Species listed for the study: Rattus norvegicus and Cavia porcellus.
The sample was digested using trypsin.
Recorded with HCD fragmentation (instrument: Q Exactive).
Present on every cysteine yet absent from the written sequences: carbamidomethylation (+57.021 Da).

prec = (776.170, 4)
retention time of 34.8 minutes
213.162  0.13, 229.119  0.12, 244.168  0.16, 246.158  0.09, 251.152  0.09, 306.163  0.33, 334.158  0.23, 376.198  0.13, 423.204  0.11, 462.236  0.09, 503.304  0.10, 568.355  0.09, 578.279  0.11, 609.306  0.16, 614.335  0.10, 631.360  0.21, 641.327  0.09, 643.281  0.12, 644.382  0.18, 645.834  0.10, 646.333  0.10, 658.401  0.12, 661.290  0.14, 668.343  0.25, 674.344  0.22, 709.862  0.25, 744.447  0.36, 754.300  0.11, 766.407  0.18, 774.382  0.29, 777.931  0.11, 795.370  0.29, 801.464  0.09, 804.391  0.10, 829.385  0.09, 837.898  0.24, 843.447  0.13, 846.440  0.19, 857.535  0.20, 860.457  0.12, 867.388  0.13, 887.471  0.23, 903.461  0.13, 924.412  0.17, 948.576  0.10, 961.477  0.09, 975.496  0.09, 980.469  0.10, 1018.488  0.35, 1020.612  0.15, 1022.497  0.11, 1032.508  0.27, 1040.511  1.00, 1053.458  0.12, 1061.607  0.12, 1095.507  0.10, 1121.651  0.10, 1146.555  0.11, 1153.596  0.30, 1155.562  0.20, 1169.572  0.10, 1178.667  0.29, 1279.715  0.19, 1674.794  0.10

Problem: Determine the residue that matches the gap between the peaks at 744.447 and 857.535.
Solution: Delta = 113.088; match: leucine or isoleucine (L/I) (residue mass 113.084).

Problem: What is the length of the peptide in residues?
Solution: The peptide is 29 residues long.

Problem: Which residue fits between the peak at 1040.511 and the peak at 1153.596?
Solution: Subtraction gives 113.085, which matches the residue mass of leucine or isoleucine (L/I) (113.084).

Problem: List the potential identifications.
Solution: EAVRPDGSLDIHGALPGHTGTYILQTLNR
Confidence: confident, 99%

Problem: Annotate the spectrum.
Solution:
- 229.119: int LD
- 251.152: int IH
- 423.204: int DIHG
- 503.304: y4
- 614.335: y5-NH3
- 631.360: y5
- 645.834: b12 2+
- 646.333: b12 2+ 13C
- 668.343: b6
- 674.344: b13 2+
- 709.862: b14 2+
- 744.447: y6
- 766.407: b15 2+
- 795.370: b8-NH3
- 843.447: b17 2+
- 857.535: y7
- 903.461: b18-NH3 2+
- 1022.497: b10-H2O
- 1040.511: b10
- 1121.651: y9
- 1153.596: b11
- 1178.667: y10
- 1279.715: y11

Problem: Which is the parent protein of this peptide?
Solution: Cell adhesion molecule CEACAM16 (Ceacam16, D3ZQE1, Rattus norvegicus), residues 87 to 115 (not unique: other genes encoding it, 1).

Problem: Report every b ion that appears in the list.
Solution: b6, b10, b11, b12, b13, b14, b15 and b17.